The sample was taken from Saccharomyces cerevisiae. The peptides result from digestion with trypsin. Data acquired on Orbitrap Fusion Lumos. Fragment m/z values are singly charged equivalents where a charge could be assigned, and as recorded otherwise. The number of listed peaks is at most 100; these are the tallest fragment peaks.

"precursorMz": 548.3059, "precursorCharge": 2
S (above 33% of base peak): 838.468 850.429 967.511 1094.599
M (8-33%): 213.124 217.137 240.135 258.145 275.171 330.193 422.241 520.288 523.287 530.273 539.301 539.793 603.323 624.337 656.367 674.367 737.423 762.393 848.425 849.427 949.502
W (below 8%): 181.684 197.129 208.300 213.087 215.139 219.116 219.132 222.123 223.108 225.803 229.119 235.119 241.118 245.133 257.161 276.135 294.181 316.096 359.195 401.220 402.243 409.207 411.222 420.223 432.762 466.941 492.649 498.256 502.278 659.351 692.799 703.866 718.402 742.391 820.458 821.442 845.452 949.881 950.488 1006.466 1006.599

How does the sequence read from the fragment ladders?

The precursor sits at m/z 548.3059 with charge 2+, so the neutral mass is 1094.597 Da.

y ladder from the C-terminus, baseline water + proton = 19.018:
y2 275.171: +256.153 = a gap, perhaps K + Q
y3 422.241: +147.070 = F
y4 523.287: +101.046 = T
y5 624.337: +101.050 = T
y6 737.423: +113.086 = L/I
y7 838.468: +101.045 = T
y8 967.511: +129.043 = E
Step from the last y ion to MH+: 128.09 = K

Start at 1.007 (a proton) and follow the b series from the N-terminus:
b2 258.145: +257.138 = a gap, perhaps E + K, or R + T
b3 359.195: +101.050 = T
b ion 674.367: +315.172 = a gap (residues unknown)
b ion 821.442: +147.075 = F
b ion 949.502: +128.060 = Q
From the final b ion to the full peptide (MH+, water subtracted): 128.09 = K

KETLTTFQK is the matched peptide, and its calculated mass is 1094.597 Da. The steps do not tell L from I, so the letters chosen there are not shown by the ladders.

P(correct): 99%
Matched peaks: 838.47: y7 | 967.51: y8 | 258.15: b2 | 240.14: b2-18 | 624.34: y5 | 539.79: p-17^2 | 949.50: b8 | 674.37: b6 | 737.42: y6 | 422.24: y3 | 523.29: y4 | 656.37: b6-18 | 539.30: p-18^2 | 275.17: y2 | 950.49: y8-17 | 276.14: internal-FQ | 257.16: y2-18 | 821.44: b7 | 215.14: internal-TL | 820.46: y7-18 | 197.13: internal-TL-18 | 359.20: b3 | 411.22: b7^2 | 241.12: b2-17